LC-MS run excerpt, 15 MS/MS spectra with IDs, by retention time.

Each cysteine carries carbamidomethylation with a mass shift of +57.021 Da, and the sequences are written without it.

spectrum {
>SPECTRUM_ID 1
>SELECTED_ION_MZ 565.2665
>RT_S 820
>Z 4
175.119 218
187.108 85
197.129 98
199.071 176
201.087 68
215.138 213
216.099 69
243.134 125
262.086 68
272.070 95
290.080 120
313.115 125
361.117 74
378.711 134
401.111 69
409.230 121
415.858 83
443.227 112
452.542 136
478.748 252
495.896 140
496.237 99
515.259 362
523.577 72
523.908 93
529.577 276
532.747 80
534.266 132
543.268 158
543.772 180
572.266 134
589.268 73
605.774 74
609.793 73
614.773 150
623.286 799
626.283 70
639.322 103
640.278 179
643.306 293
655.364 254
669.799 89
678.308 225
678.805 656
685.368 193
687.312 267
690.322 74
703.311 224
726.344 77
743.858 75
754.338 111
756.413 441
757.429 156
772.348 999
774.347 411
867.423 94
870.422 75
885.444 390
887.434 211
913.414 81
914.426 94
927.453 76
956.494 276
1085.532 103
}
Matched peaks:
175.119  y1
655.364  y6
756.413  y7
378.711  y7²⁺
956.494  y9
478.748  y9²⁺
1085.532  y10
543.268  y10²⁺
623.286  y11²⁺
415.858  y11³⁺
743.858  y13²⁺
496.237  y13³⁺
572.266  b5
643.306  b6
772.348  b7
885.444  b8
443.227  b8²⁺
687.312  b12²⁺
534.266  y10-H2O²⁺
614.773  y11-NH3²⁺
678.805  y12-NH3²⁺
626.283  b6-NH3
754.338  b7-H2O
867.423  b8-H2O
678.308  b12-H2O²⁺
201.087  internal AE
215.138  internal EI-CO
216.099  internal TGG
243.134  internal EI
262.086  internal CE-CO
272.070  internal CE-H2O
290.080  internal CE
361.117  internal CEA
543.772  y10²⁺+i
Sequence: KQEEGAEIQCEAETGGTHKR (99%)

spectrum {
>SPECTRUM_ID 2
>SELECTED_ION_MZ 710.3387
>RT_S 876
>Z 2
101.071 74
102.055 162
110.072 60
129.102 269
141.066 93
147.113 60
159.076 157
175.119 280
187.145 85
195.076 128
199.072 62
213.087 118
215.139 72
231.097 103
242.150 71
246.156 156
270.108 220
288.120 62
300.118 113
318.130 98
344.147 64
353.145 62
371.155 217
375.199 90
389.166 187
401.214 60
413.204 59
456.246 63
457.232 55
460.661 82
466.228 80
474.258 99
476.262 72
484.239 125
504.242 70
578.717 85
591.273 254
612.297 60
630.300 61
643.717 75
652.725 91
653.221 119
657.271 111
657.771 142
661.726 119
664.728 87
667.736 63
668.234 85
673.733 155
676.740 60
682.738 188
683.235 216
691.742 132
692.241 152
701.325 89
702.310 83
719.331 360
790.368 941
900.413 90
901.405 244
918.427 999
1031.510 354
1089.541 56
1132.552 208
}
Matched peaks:
175.119  y1
246.156  y2
375.199  y3
504.242  y4
591.273  y5
719.331  y6
790.368  y7
918.427  y8
1031.510  y9
1132.552  y10
159.076  b2
288.120  b3
389.166  b4
702.310  y6-NH3
900.413  y8-H2O
901.405  y8-NH3
141.066  b2-H2O
270.108  b3-H2O
371.155  b4-H2O
484.239  b5-H2O
612.297  b6-H2O
187.145  internal TL-CO
213.087  internal ET-H2O
215.139  internal TL
231.097  internal ET
242.150  internal LQ
300.118  internal SET-H2O
318.130  internal SET
101.071  Q immonium
102.055  E immonium
Sequence: ASETLQAQSEEAR (99%)

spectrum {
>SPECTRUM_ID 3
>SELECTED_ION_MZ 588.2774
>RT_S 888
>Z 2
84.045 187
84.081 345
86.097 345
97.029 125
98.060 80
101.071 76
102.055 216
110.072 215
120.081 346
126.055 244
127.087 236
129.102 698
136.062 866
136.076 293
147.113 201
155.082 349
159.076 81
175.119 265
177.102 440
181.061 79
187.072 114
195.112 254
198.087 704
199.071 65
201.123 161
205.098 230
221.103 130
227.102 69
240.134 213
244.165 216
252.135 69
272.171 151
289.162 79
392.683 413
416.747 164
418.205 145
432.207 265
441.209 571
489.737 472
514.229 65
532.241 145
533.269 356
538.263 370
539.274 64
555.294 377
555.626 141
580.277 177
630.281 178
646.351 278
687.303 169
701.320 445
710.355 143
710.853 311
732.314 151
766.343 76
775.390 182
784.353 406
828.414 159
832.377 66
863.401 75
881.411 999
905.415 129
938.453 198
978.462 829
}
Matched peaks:
175.119  y1
289.162  y2
418.205  y3
687.303  y6
784.353  y7
392.683  y7²⁺
881.411  y8
441.209  y8²⁺
978.462  y9
489.737  y9²⁺
538.263  y10²⁺
198.087  b2
766.343  y7-H2O
863.401  y8-H2O
432.207  y8-H2O²⁺
252.135  internal PPG
84.045  E-H2O immonium
102.055  E immonium
Sequence: (+43.01)-GPPPPPGDENR (99%)

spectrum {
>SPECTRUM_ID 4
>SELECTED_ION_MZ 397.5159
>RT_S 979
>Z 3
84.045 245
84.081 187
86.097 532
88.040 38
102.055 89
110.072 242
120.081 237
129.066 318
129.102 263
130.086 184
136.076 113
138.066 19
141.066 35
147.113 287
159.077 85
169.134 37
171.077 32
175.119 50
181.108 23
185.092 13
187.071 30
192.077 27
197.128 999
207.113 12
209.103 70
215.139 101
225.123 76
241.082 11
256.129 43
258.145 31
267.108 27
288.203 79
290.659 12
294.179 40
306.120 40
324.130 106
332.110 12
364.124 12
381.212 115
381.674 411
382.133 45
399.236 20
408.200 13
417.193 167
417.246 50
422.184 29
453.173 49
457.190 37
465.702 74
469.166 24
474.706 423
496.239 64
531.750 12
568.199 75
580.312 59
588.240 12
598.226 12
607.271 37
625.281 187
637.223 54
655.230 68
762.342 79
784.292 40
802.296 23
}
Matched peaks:
147.113  y1
294.179  y2
381.212  y3
496.239  y4
625.281  y5
762.342  y6
381.674  y6²⁺
417.193  y7²⁺
474.706  y8²⁺
129.102  y1-H2O
130.086  y1-NH3
607.271  y5-H2O
465.702  y8-H2O²⁺
225.123  b2-H2O
102.055  a1
215.139  a2
159.077  internal DA-CO
181.108  internal AH-CO
187.071  internal DA
209.103  internal AH
267.108  internal HE
324.130  internal DAH
332.110  internal EDS
364.124  internal HED-H2O
382.133  internal HED
453.173  internal DAHE
469.166  internal HEDS
84.045  E-H2O immonium
84.081  K-NH3 immonium
86.097  L/I immonium
88.040  D immonium
110.072  H immonium
120.081  F immonium
Sequence: EIDAHEDSFK (99%)

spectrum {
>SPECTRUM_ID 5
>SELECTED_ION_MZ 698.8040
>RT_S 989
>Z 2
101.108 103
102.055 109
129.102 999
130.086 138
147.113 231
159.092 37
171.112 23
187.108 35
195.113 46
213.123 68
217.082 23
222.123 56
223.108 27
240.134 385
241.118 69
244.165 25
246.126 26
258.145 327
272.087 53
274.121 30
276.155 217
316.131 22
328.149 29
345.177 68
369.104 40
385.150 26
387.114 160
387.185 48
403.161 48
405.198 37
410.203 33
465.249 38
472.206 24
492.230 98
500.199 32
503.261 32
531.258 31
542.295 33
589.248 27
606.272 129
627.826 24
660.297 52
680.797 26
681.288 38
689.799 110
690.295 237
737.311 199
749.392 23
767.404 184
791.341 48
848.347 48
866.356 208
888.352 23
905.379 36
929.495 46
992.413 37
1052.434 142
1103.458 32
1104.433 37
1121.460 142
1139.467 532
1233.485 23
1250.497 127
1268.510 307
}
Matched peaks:
147.113  y1
276.155  y2
405.198  y3
492.230  y4
606.272  y5
737.311  y6
866.356  y7
1052.434  y8
1139.467  y9
1268.510  y10
258.145  b2
345.177  b3
531.258  b4
660.297  b5
791.341  b6
905.379  b7
992.413  b8
1121.460  b9
1250.497  b10
129.102  y1-H2O
130.086  y1-NH3
387.185  y3-H2O
589.248  y5-NH3
848.347  y7-H2O
240.134  b2-H2O
241.118  b2-NH3
328.149  b3-NH3
888.352  b7-NH3
1104.433  b9-NH3
101.108  a1
503.261  a4
689.799  precursor-H2O²⁺
690.295  precursor-NH3²⁺
217.082  internal ES
246.126  internal SW-CO
274.121  internal SW
316.131  internal WE
385.150  internal ESW-H2O
403.161  internal ESW
102.055  E immonium
159.092  W immonium
Sequence: KESWEMNSEEK (99%)

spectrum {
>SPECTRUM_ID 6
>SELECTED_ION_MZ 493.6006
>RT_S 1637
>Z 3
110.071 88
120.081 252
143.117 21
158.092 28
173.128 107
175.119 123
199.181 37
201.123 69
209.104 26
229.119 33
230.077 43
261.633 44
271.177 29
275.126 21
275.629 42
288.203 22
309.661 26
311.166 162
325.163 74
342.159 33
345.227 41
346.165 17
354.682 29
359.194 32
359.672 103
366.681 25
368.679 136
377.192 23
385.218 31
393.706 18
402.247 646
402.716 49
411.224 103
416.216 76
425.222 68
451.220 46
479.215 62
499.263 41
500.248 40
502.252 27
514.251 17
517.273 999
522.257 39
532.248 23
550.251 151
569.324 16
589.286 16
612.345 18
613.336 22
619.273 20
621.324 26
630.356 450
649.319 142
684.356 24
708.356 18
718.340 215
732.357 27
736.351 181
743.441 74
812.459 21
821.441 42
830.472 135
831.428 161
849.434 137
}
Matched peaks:
175.119  y1
288.203  y2
345.227  y3
402.247  y4
517.273  y5
630.356  y6
743.441  y7
830.472  y8
569.324  y11²⁺
342.159  b3
479.215  b4
550.251  b5
275.629  b5²⁺
649.319  b6
325.163  b6²⁺
736.351  b7
368.679  b7²⁺
849.434  b8
425.222  b8²⁺
158.092  y1-NH3
271.177  y2-NH3
385.218  y4-NH3
499.263  y5-H2O
500.248  y5-NH3
612.345  y6-H2O
613.336  y6-NH3
812.459  y8-H2O
718.340  b7-H2O
359.672  b7-H2O²⁺
831.428  b8-H2O
416.216  b8-H2O²⁺
451.220  a4
522.257  a5
621.324  a6
708.356  a7
821.441  a8
173.128  internal SL-CO
201.123  internal SL
209.104  internal HA
229.119  internal LD
230.077  internal DGG
275.126  internal HH
346.165  internal HHA
110.071  H immonium
120.081  F immonium
Sequence: FGHHAVSLLDGGLR (99%)

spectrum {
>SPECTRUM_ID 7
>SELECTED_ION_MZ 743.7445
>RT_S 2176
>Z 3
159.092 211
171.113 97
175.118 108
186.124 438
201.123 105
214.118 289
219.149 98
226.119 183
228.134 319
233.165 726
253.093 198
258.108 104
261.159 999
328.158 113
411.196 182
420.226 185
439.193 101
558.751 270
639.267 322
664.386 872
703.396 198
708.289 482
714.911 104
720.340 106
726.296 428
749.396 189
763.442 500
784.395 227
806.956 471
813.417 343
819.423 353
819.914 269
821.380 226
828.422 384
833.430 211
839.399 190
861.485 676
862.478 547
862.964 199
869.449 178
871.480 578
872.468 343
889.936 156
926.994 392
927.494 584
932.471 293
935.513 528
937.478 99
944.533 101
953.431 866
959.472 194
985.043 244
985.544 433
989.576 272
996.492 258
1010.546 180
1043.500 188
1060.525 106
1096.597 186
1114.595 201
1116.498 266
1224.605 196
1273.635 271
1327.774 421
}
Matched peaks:
175.118  y1
861.485  y7
989.576  y8
1327.774  y11
664.386  y11²⁺
714.911  y12²⁺
763.442  y13²⁺
806.956  y14²⁺
871.480  y15²⁺
935.513  y16²⁺
985.043  y17²⁺
261.159  b2
862.478  y15-H2O²⁺
862.964  y15-NH3²⁺
784.395  b7-NH3
926.994  b16-H2O²⁺
927.494  b16-NH3²⁺
233.165  a2
226.119  internal PQ
228.134  internal VQ
258.108  internal QE
985.544  y17²⁺+i
Sequence: IFVQESPTPQIKPEYLALR (99%)

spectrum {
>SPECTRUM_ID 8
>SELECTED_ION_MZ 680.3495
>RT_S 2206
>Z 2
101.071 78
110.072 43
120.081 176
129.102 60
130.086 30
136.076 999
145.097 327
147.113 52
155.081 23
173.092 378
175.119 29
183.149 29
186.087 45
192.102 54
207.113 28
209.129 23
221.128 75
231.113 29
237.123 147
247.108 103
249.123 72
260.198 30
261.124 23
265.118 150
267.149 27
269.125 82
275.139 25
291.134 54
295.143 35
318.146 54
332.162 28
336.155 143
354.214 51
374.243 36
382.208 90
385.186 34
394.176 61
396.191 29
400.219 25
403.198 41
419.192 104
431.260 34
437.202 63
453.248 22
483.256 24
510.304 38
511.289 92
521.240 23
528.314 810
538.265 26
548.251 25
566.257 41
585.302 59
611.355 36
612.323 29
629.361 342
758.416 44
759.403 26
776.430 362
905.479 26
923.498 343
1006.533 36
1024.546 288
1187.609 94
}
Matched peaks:
147.113  y1
260.198  y2
374.243  y3
431.260  y4
528.314  y5
629.361  y6
776.430  y7
923.498  y8
1024.546  y9
1187.609  y10
173.092  b2
336.155  b3
437.202  b4
129.102  y1-H2O
130.086  y1-NH3
511.289  y5-NH3
611.355  y6-H2O
758.416  y7-H2O
759.403  y7-NH3
453.248  y8-H2O²⁺
1006.533  y9-H2O
585.302  y10-H2O²⁺
155.081  b2-H2O
318.146  b3-H2O
419.192  b4-H2O
566.257  b5-H2O
145.097  a2
221.128  internal TF-CO
231.113  internal TF-H2O
237.123  internal YT-CO
247.108  internal YT-H2O
249.123  internal TF
265.118  internal YT
267.149  internal FF-CO
269.125  internal PGN
295.143  internal FF
382.208  internal PGNL
396.191  internal TFF
403.198  internal FTPG
120.081  F immonium
136.076  Y immonium
Sequence: TAYTFFTPGNLK (99%)

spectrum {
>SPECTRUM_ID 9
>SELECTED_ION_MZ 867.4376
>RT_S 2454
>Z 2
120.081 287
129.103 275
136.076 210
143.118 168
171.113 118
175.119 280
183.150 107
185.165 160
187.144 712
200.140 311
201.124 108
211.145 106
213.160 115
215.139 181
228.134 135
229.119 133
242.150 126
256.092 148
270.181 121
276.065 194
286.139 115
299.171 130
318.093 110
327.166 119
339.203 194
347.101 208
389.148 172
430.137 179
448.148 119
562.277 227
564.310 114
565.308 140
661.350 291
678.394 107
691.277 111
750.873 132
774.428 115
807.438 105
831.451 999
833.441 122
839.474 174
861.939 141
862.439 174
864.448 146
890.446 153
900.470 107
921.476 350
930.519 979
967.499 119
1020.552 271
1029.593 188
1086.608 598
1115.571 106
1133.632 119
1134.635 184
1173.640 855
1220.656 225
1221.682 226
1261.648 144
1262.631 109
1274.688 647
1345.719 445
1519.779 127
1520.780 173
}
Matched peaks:
175.119  y1
562.277  y4
661.350  y5
774.428  y6
831.451  y7
930.519  y8
1029.593  y9
1086.608  y10
1173.640  y11
1274.688  y12
1345.719  y13
229.119  b2
389.148  b3
201.124  a2
143.118  internal GL-CO
171.113  internal GL
185.165  internal LV-CO
213.160  internal LV
270.181  internal VGL
276.065  internal N(+0.98)C
347.101  internal N(+0.98)CA
448.148  internal N(+0.98)CAT
Sequence: IN(+0.98)CATSGVVGLVNCLR (99%)

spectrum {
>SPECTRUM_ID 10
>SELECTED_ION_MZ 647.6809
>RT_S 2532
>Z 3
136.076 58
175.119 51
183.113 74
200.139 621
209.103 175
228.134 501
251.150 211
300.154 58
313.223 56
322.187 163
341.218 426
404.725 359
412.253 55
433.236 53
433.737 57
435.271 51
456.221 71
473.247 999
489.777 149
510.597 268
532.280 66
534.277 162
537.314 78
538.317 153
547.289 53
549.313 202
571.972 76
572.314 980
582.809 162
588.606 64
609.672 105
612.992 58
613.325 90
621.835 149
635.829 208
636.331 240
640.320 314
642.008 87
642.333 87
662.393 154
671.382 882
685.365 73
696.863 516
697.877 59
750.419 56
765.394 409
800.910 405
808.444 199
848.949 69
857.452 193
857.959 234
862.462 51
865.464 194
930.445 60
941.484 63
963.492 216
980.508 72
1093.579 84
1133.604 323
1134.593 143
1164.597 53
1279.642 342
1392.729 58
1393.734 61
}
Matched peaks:
175.119  y1
473.247  y4
572.314  y5
671.382  y6
808.444  y7
404.725  y7²⁺
865.464  y8
433.236  y8²⁺
489.777  y9²⁺
1093.579  y10
547.289  y10²⁺
1279.642  y12
640.320  y12²⁺
1392.729  y13
696.863  y13²⁺
765.394  y14²⁺
800.910  y15²⁺
534.277  y15³⁺
857.452  y16²⁺
571.972  y16³⁺
228.134  b2
341.218  b3
412.253  b4
549.313  b5
662.393  b6
963.492  b9
1133.604  b11
635.829  b12²⁺
685.365  b13²⁺
456.221  y4-NH3
848.949  y16-NH3²⁺
532.280  b5-NH3
200.139  a2
313.223  a3
642.008  precursor-NH3³⁺
209.103  internal AH
251.150  internal HL
300.154  internal LAD
322.187  internal LAH
435.271  internal LLAH
433.737  y8²⁺+i
636.331  b12²⁺+i
857.959  y16²⁺+i
1393.734  y13+i
Sequence: NLLAHLADDLGHVVPNSR (99%)

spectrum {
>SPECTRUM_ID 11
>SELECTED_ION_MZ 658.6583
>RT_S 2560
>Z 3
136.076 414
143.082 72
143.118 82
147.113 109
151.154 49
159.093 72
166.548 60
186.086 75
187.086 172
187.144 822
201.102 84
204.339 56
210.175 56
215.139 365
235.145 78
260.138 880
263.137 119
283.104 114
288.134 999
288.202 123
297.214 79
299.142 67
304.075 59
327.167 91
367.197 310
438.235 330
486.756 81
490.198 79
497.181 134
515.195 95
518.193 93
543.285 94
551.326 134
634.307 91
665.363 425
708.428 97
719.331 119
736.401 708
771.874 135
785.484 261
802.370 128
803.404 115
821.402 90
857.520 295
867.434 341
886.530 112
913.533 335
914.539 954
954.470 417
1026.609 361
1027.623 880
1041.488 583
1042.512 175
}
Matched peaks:
147.113  y1
367.197  y3
438.235  y4
551.326  y5
665.363  y6
736.401  y7
867.434  y8
954.470  y9
1041.488  y10
215.139  b2
771.874  y15-H2O²⁺
802.370  b8-H2O
187.144  a2
186.086  internal QG
136.076  Y immonium
Sequence: TIAQGYDALSSMANIAGYK (99%)

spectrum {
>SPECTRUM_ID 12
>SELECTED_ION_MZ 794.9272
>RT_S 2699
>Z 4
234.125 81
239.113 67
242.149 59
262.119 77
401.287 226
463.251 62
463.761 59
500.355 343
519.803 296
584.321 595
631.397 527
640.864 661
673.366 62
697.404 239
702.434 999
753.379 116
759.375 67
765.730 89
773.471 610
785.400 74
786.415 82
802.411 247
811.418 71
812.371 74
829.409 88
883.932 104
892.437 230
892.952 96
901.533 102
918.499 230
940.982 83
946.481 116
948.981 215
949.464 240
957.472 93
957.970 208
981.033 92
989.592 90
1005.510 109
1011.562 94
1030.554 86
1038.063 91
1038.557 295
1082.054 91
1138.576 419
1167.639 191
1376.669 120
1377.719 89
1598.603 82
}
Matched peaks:
401.287  y3
500.355  y4
631.397  y5
702.434  y6
773.471  y7
901.533  y8
892.437  y17²⁺
948.981  y18²⁺
1005.510  y19²⁺
463.251  b8²⁺
519.803  b9²⁺
1167.639  b10
584.321  b10²⁺
640.864  b11²⁺
697.404  b12²⁺
1138.576  b21²⁺
883.932  y17-NH3²⁺
Sequence: KATRPEELLELLGGSHDLDSNQAAMVLIR (90%)

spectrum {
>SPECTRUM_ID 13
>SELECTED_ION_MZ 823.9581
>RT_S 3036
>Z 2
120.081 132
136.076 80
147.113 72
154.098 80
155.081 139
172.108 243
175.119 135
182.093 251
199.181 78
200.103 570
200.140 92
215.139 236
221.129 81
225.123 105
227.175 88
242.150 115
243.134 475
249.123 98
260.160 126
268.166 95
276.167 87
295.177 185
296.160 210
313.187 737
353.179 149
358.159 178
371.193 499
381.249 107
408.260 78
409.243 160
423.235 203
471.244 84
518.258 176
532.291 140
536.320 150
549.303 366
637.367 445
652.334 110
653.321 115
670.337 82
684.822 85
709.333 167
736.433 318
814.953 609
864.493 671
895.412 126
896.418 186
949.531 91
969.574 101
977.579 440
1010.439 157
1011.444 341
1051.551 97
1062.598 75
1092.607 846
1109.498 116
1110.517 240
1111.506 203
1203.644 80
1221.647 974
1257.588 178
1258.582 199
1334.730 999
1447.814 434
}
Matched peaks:
175.119  y1
276.167  y2
423.235  y3
536.320  y4
637.367  y5
736.433  y6
864.493  y7
977.579  y8
1092.607  y9
1221.647  y10
1334.730  y11
1447.814  y12
200.103  b2
313.187  b3
670.337  b6
1203.644  y10-H2O
182.093  b2-H2O
295.177  b3-H2O
296.160  b3-NH3
408.260  b4-H2O
409.243  b4-NH3
652.334  b6-H2O
172.108  a2
814.953  precursor-H2O²⁺
199.181  internal IL-CO
215.139  internal TL
221.129  internal FT-CO
225.123  internal LE-H2O
227.175  internal IL
242.150  internal IQ
243.134  internal LE
249.123  internal FT
358.159  internal LED
471.244  internal ILED
120.081  F immonium
Sequence: QAILEDIQVTLFTR (99%)

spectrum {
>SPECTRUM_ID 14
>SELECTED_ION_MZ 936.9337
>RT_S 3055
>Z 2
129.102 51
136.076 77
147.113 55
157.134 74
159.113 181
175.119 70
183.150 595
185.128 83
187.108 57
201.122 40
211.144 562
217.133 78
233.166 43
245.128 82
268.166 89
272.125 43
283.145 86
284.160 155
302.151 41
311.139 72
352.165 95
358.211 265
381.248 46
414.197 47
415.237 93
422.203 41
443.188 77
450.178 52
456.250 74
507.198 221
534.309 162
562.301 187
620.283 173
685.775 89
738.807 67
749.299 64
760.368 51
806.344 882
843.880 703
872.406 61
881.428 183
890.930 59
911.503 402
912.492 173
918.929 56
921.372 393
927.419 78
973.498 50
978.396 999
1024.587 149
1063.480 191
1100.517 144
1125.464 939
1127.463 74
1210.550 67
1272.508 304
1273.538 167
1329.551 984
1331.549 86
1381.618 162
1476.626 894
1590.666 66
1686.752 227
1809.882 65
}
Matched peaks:
175.119  y1
450.178  y3
507.198  y4
620.283  y5
806.344  y7
921.372  y8
978.396  y9
1125.464  y10
1329.551  y12
1476.626  y13
738.807  y13²⁺
1686.752  y15
843.880  y15²⁺
187.108  b2
284.160  b3
159.113  a2
183.150  internal PL-CO
211.144  internal PL
352.165  internal FGF
358.211  internal PLF
415.237  internal PLFG
562.301  internal PLFGF
Sequence: SVPLFGFFGN(+0.98)GEIGCDR (99%)

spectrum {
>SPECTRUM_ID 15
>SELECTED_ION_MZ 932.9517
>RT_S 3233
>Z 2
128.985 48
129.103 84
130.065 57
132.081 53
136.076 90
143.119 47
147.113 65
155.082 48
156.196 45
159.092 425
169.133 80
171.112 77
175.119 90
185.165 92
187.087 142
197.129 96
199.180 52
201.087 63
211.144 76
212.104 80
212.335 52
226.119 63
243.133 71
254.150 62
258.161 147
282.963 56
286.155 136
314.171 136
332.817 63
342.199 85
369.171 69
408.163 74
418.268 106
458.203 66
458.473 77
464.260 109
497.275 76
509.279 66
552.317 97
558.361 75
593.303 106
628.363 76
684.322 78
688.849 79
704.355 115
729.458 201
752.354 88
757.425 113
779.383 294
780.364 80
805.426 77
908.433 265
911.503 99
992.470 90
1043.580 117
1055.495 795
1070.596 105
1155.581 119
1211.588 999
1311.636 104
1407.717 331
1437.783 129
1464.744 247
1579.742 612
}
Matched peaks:
175.119  y1
464.260  y4
593.303  y5
779.383  y6
908.433  y7
1055.495  y8
1211.588  y10
1407.717  y12
704.355  y12²⁺
1464.744  y13
1579.742  y14
286.155  b2
458.203  b4
258.161  a2
155.082  internal GP
169.133  internal PV-CO
197.129  internal PV
201.087  internal EA
254.150  internal GPV
159.092  W immonium
Sequence: VWN(+0.98)GPVGVFEWEAFAR (99%)

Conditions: Sample species: Homo sapiens. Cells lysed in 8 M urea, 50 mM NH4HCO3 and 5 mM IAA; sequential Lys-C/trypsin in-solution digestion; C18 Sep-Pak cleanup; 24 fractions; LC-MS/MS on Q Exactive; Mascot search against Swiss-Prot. Sample conditions: run type: fraction series; strain: Hep3B; material: cells; health: hepatocellular carcinoma; method: Q Exactive, data-dependent LC-MS/MS; fraction: fraction 14. Fragmentation mode: HCD.